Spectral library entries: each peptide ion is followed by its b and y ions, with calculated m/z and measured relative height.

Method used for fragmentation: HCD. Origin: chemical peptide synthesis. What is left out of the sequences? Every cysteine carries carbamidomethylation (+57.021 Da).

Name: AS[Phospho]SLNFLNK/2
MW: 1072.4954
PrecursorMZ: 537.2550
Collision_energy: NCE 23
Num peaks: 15
147.113 290 y1
239.043 370 b2
261.156 599 y2
374.240 380 y3
374.721 90 y6^2
418.237 70 y7^2
439.159 50 b4
521.308 450 y4
553.202 90 b5
635.351 999 y5
700.270 50 b6
748.435 410 y6
813.354 60 b7
835.467 609 y7
1002.466 80 y8

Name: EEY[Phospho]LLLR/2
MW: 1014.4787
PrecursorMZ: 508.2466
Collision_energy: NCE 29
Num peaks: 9
175.119 450 y1
259.092 40 b2
288.203 999 y2
401.287 939 y3
443.725 10 y6^2
502.122 30 b3
514.371 480 y4
757.401 639 y5
886.443 60 y6

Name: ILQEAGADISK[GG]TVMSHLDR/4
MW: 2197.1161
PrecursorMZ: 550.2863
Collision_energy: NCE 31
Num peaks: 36
175.119 280 y1
227.175 529 b2
270.648 50 y4^2
290.146 80 y2
314.164 110 y5^2
355.234 140 b3
379.684 80 y6^2
403.230 160 y3
429.219 90 y7^2
429.887 100 y10^3
467.582 200 y11^3
479.742 200 y8^2
484.277 50 b4
505.924 90 y12^3
529.603 110 y13^3
540.289 190 y4
548.611 240 y14^3
555.314 50 b5
572.290 270 y15^3
600.811 290 y9^2
612.335 60 b6
615.304 60 y16^3
627.321 460 y5
644.327 999 y10^2
657.990 100 y17^3
695.685 80 y18^3
700.869 390 y11^2
758.361 979 y6
793.901 150 y13^2
798.399 100 b8
822.412 529 y14^2
857.430 240 y7
857.931 609 y15^2
922.452 400 y16^2
958.477 300 y8
1287.647 40 y10

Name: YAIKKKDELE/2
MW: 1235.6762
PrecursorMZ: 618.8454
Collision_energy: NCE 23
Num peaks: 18
148.060 50 y1
235.108 150 b2
261.145 90 y2
348.192 50 b3
390.187 30 y3
476.287 20 b4
488.777 50 b8^2
501.795 230 y8^2
505.214 20 y4
537.314 100 y9^2
545.319 999 b9^2
604.382 40 b5
633.309 60 y5
732.477 50 b6
761.404 120 y6
847.504 70 b7
976.546 60 b8
1002.583 80 y8

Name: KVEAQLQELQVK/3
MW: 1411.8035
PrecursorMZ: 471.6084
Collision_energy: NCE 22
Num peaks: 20
147.113 94 y1
246.181 94 y2
278.658 187 b5^2
335.200 187 b6^2
357.213 125 b3
372.716 94 y6^2
374.240 94 y3
399.229 94 b7^2
428.250 156 b4
429.258 156 y7^2
463.751 125 b8^2
487.324 343 y4
556.309 999 b5
584.322 31 b10^2
616.366 999 y5
669.393 343 b6
744.425 562 y6
797.452 62 b7
857.509 156 y7
926.494 62 b8

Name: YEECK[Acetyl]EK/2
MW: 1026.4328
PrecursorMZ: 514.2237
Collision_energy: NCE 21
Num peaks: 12
147.113 80 y1
276.155 20 y2
293.113 659 b2
368.171 20 y5^2
422.156 100 b3
432.692 20 y6^2
446.261 20 y3
582.186 20 b4
606.292 180 y4
735.334 999 y5
864.377 230 y6
881.335 50 b6

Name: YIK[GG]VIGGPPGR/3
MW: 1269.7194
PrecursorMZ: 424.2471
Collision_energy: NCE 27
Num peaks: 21
175.119 40 y1
213.627 280 y4^2
232.140 20 y2
242.137 30 y5^2
260.150 10 b3^2
277.155 80 b2
327.190 20 y7^2
329.193 410 y3
426.246 260 y4
483.267 180 y5
497.793 70 y9^2
519.293 60 b3
520.300 20 b9^2
540.289 999 y6
554.335 20 y10^2
618.361 170 b4
653.373 220 y7
731.445 20 b5
752.441 40 y8
788.466 10 b6
845.488 50 b7

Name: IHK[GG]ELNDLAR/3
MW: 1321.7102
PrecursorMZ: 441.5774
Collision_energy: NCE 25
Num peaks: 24
175.119 120 y1
180.124 20 y3^2
237.637 10 y4^2
246.156 490 y2
251.150 340 b2
294.659 50 y5^2
311.669 70 b4^2
351.201 30 y6^2
359.240 649 y3
368.211 160 b5^2
425.233 110 b6^2
474.267 999 y4
482.746 120 b7^2
493.288 40 b3
536.791 350 y8^2
539.288 30 b8^2
588.310 809 y5
605.320 450 y9^2
622.331 160 b4
701.394 140 y6
735.415 150 b5
830.437 60 y7
849.458 20 b6
964.485 30 b7

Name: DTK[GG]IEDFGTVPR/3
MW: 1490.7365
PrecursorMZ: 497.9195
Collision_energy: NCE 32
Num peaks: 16
175.119 100 y1
217.082 90 b2
272.172 410 y2
371.240 190 y3
459.220 210 b3
472.288 320 y4
529.309 999 y5
561.259 50 b9^2
572.304 100 b4
638.338 50 y10^2
676.378 200 y6
701.346 50 b5
791.405 160 y7
816.373 110 b6
920.447 120 y8
1033.531 30 y9

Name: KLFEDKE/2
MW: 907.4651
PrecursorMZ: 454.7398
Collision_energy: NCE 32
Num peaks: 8
148.060 366 y1
242.186 133 b2
276.155 466 y2
391.182 632 y3
520.225 366 y4
633.324 366 b5
667.293 999 y5
780.377 632 y6